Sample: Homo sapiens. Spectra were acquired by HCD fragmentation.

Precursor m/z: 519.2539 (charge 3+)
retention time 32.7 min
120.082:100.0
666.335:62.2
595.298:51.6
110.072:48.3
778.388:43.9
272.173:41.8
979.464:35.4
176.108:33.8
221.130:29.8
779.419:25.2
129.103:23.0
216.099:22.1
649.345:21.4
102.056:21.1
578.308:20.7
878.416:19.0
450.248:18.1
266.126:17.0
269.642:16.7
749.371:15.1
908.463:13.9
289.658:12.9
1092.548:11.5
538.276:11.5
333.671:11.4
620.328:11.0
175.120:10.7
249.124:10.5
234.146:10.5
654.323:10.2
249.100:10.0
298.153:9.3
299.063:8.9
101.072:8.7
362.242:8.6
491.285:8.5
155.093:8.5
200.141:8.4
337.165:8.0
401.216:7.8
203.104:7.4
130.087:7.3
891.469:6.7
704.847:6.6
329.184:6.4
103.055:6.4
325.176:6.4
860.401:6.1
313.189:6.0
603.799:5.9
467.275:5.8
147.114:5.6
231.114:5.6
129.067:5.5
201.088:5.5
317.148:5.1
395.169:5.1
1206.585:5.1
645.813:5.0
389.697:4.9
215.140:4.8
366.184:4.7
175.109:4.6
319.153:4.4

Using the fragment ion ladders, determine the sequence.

Precursor: m/z 519.2539; charge: 3+; neutral mass: 1554.740 Da.

The y series is read from the C-terminus and starts from water plus a proton (19.018):
y1 147.114: +128.096 = K
y2 234.146: +87.032 = S
y3 362.242: +128.096 = K
y4 491.285: +129.043 = E
y5 620.328: +129.043 = E
y6 749.371: +129.043 = E
y7 878.416: +129.045 = E
y8 979.464: +101.048 = T
y9 1092.548: +113.084 = L/I
y10 1206.585: +114.037 = N
The last y ion falls 349.16 short of MH+, which corresponds to possibly W + Y (order not shown)

What the steps support is [349.16 Da]NLTEEEEKSK; they leave the rest open. Each L may be isoleucine.

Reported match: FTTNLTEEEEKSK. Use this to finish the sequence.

- FTT: calculated 349.164, observed 349.16
Whole peptide: calculated 1554.741 Da, measured 1554.740.

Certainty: 0.99
Annotation:
mz,ion
147.114,y1
234.146,y2
362.242,y3
491.285,y4
620.328,y5
749.371,y6
878.416,y7
979.464,y8
1092.548,y9
1206.585,y10
603.799,y10++
654.323,y11++
704.847,y12++
249.124,b2
129.103,y1-H2O
130.087,y1-NH3
366.184,y6-H2O++
860.401,y7-H2O
645.813,y11-NH3++
231.114,b2-H2O
221.130,a2
317.148,int(TTN)
329.184,int(TNL)
102.056,Imm-E
120.082,Imm-F
Likely co-fragmented peptide: HQALQAEIAGHEPR, 3+, precursor 519.60. Ions: y1 175.120, b2 266.126, y2 272.173, b3 337.165, y3 401.216, b4 450.248, y4 538.276, b5 578.308, y5 595.298, b6 649.345, y6 666.335, b7 778.388, y7 779.419, b8 891.469, y8 908.463